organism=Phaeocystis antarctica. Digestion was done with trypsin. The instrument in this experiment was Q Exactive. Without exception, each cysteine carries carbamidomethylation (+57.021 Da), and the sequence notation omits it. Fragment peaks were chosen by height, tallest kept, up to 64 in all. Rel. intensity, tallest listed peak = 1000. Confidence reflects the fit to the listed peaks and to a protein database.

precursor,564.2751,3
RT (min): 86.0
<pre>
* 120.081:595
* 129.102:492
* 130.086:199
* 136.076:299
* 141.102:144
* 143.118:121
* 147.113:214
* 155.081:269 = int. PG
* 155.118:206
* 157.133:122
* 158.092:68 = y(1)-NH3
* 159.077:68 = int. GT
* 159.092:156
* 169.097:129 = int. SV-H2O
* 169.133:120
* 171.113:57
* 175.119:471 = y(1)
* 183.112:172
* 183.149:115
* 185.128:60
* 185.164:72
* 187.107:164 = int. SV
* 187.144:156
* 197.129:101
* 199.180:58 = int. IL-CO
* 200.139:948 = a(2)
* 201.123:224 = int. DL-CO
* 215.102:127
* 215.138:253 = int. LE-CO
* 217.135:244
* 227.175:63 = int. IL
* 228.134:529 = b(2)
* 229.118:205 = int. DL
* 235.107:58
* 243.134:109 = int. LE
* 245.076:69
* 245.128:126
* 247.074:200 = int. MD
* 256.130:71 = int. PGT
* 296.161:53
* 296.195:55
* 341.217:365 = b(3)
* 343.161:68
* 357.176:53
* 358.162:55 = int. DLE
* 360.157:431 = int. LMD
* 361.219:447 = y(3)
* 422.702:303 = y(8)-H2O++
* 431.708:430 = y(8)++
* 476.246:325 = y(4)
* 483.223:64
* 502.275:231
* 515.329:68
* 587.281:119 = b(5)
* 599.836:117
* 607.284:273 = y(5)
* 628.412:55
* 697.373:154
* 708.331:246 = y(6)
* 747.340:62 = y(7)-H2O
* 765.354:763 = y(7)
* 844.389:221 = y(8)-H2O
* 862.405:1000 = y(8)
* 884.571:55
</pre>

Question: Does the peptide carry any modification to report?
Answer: No, there is none to report.

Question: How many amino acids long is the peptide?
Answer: Number of residues: 15.

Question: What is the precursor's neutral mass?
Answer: That works out to 1689.803 Da: (m/z − 1.00728) × 3.

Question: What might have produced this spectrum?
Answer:
1. NILMDLEPGTMDSVR [0.99]